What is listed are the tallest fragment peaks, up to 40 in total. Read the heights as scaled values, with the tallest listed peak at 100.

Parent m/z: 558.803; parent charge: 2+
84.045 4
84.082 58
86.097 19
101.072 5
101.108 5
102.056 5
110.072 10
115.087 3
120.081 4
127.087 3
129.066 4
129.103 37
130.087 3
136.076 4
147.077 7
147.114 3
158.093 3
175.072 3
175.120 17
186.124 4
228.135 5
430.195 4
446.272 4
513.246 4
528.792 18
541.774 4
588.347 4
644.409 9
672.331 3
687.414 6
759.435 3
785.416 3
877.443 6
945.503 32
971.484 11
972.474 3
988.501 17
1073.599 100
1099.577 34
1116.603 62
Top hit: KGEDVEK[Carbamyl]LR
Reliability: 90%
Molecular formula: C46H81N15O17
Monoisotopic mass: 1115.5935 Da
From protein: Small ribosomal subunit protein uS3 (rpsC, A0A094XDK4)
Residues the ladder does not order: E3-D4, E6-L8
Ion assignments: y1 = 175.120; y4 = 588.347; y5 = 687.414; y8 = 988.501; b2 = 186.124; b4 = 430.195; y1-NH3 = 158.093; y6-NH3 = 785.416; y8-NH3 = 971.484; a1 = 101.108; precursor = 1116.603; E-H2O immonium = 84.045; K-NH3 immonium = 84.082; L/I immonium = 86.097; E immonium = 102.056

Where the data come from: Taxonomy: Enterobacter cloacae. The sample: strain: ATCC 23355; material: cell lysate; extract: streptavidin enrichment of click-labelled proteins. Digestion was done with trypsin. Spectra were acquired on Q Exactive Plus. The software merged each recognised isotope cluster into one peak at charge 1.